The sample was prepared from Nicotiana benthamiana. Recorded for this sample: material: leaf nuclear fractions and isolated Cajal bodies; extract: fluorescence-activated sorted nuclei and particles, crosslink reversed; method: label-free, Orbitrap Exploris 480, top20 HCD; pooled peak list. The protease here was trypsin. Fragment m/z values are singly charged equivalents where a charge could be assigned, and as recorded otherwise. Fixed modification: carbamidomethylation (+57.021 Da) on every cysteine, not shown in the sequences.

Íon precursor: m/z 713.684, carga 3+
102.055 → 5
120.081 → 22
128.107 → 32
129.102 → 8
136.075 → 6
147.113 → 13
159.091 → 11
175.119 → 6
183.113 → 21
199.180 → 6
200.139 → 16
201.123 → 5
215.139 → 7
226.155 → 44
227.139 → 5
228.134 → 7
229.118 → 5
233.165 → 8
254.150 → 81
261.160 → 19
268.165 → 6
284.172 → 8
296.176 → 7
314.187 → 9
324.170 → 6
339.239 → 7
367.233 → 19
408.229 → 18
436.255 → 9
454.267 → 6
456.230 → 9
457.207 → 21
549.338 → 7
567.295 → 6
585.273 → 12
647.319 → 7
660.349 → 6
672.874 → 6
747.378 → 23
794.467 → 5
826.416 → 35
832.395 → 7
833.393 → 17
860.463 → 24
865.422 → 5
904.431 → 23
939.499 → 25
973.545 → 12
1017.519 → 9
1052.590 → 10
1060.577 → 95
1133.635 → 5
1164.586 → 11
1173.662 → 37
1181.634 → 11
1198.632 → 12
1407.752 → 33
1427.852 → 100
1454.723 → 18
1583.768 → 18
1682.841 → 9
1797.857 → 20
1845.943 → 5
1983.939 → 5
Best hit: [+42.0106]-LWDVESGEELLLQEGHSR (confidence 85%)
Modified residues: acetylation on the N-terminus | Calculated mass: 2138.0280 Da | Measured neutral mass: 2138.030 Da
Annotated peaks: 102.055 imm. E, 128.107 a1, 159.091 imm. W, 175.119 y1, 314.187 a2, 324.170 b2-H2O, 456.230 y4, 457.207 b3, 585.273 y5, 647.319 y11-NH3 2+, 826.416 y7, 939.499 y8, 1052.590 y9, 1181.634 y10, 1454.723 y13, 1583.768 y14, 1682.841 y15, 1797.857 y16, 1983.939 y17